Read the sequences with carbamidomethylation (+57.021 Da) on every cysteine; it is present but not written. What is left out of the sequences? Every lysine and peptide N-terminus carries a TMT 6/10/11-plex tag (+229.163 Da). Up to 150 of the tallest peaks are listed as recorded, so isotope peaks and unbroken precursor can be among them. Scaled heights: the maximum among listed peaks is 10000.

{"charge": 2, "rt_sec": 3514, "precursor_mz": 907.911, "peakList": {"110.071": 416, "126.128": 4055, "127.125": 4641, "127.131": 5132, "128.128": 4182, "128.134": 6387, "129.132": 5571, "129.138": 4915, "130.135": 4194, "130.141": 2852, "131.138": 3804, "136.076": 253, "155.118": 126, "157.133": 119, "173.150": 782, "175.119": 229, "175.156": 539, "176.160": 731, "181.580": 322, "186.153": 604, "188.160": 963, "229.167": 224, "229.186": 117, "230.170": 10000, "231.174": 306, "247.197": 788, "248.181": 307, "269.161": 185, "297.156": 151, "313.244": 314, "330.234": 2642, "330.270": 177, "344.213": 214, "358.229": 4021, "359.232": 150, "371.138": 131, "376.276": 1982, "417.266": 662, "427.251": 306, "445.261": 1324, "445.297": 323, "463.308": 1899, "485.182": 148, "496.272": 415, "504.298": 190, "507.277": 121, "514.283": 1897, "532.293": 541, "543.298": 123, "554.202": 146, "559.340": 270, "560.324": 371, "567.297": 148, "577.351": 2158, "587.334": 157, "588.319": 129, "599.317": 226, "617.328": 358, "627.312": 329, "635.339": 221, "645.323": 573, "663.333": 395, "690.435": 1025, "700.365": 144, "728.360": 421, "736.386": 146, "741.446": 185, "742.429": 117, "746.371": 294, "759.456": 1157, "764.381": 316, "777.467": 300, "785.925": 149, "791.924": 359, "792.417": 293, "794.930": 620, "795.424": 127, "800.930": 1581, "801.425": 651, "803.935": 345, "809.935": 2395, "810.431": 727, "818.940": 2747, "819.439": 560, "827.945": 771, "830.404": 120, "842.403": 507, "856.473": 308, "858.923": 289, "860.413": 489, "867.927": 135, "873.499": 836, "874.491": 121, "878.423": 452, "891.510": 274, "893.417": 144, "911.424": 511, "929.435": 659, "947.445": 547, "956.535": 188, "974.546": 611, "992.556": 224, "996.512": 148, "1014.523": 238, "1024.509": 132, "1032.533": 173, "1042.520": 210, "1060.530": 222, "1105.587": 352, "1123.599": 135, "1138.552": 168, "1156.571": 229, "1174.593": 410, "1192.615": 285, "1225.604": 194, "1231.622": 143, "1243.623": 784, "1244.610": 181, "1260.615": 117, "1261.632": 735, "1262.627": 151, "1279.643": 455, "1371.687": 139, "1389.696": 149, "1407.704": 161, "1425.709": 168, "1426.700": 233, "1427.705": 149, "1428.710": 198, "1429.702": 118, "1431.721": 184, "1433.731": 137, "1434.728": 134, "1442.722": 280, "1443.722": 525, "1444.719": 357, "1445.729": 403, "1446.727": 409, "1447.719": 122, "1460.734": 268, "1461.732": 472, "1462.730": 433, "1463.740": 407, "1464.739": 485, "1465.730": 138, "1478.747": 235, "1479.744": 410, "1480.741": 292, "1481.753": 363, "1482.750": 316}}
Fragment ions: 230.170 whole tag, 128.134 reporter, 129.132 reporter, 127.131 reporter, 129.138 reporter, 127.125 reporter, 130.135 reporter, 128.128 reporter, 126.128 reporter, 358.229 b1, 131.138 reporter, 130.141 reporter, 330.234 a1, 577.351 y3, 376.276 y1, 463.308 y2, 514.283 b3-98, 445.261 b2, 759.456 y5-98, 690.435 y4, 873.499 y6-98, 417.266 a2, 974.546 y7-98, 645.323 b4-98, 860.413 b6-98, 560.324 y3-17, 1105.587 y8-98, 445.297 y2-18, 231.174 whole tag 13C, 427.251 b2-18, 746.371 b5-98, 858.923 precursor-98^2+, 559.340 y3-18, 359.232 b1 13C
Sequences that fit:
- QSS[+79.9663]MTNS[+79.9663]INSK [more likely than not, 65%]
- QSSMT[+79.9663]NS[+79.9663]INSK [less likely, 30%]
Protein: Uncharacterized protein (PF3D7_0822900, Q8IB63)
Position in protein: 985-995
Measured neutral mass: 1813.807 Da

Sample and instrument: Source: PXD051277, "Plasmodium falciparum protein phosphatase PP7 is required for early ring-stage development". Organism of origin: Plasmodium falciparum 3D7. Experimental condition: strain: 3D7 DiCre PP7-HA:loxP; material: schizonts (saponin-lysed parasite pellet); medium: RPMI 1640 with Albumax II in human erythrocytes; extract: SMOAC phosphopeptide enrichment, basic reversed-phase fractionation; tmt channels: vehicle (DMSO) vs rapamycin-induced PP7 disruption, 5 each; fraction: fraction 4. Cleaved with trypsin. Measured on Orbitrap Eclipse (HCD).